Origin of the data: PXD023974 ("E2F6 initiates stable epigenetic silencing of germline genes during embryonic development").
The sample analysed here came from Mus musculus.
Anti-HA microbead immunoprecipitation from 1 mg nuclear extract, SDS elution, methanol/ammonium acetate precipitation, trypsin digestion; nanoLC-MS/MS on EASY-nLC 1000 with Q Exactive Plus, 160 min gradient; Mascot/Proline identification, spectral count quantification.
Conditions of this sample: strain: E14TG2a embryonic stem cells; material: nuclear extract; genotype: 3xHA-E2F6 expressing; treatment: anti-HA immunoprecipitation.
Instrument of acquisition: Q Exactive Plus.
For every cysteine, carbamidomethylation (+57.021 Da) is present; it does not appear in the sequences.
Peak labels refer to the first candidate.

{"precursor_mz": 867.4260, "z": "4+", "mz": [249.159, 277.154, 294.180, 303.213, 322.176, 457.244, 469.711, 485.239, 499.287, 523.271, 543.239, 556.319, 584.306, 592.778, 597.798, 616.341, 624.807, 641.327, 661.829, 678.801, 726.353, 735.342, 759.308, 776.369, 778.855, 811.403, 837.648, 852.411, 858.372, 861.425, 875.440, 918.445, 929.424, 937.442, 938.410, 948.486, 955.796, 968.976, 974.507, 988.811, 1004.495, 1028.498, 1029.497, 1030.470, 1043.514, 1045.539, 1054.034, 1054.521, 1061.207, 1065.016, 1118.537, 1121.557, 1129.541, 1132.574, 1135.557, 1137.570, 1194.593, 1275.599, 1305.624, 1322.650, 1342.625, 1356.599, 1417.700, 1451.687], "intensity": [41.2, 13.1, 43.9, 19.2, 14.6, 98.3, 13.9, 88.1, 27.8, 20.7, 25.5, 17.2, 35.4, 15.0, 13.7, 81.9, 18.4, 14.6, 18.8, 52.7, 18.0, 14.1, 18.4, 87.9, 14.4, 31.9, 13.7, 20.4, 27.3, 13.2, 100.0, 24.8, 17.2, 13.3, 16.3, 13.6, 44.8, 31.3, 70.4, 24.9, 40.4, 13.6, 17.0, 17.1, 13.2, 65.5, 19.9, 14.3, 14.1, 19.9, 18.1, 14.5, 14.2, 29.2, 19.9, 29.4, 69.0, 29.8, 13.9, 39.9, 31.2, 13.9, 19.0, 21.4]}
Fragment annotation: 303.213: y2, 616.341: y5, 776.369: y6, 875.440: y7, 974.507: y8, 1137.570: y9, 1194.593: y10, 597.798: y10(2+), 1322.650: y11, 661.829: y11(2+), 1451.687: y12, 726.353: y12(2+), 811.403: y14(2+), 918.445: y16(2+), 968.976: y17(2+), 1004.495: y18(2+), 1054.034: y19(2+), 1118.537: y20(2+), 955.796: y26(3+), 988.811: y27(3+), 1305.624: y11-NH3, 322.176: b3-H2O, 485.239: b4-H2O, 584.306: b5-H2O, 641.327: b6-H2O, 1342.625: b12-H2O, 249.159: LY-CO internal, 277.154: LY internal, 1054.521: y19(2+)+i
Call: EPLYVGVDDDKEVATVDGLEQGYVVCPSEKR 99%
PTMs: only the fixed ones | Monoisotopic mass: 3465.6610 Da | Bonds covered: 17 of 30 | Source protein: ATP-dependent RNA helicase DDX18 (Ddx18, Q8K363) | Location: 372-402 | Neutral mass: 3465.675 Da | Stretches of unproven order: E1-Y4, G6-K11, V16-D17, G18-L19, P27-E29, K30-R31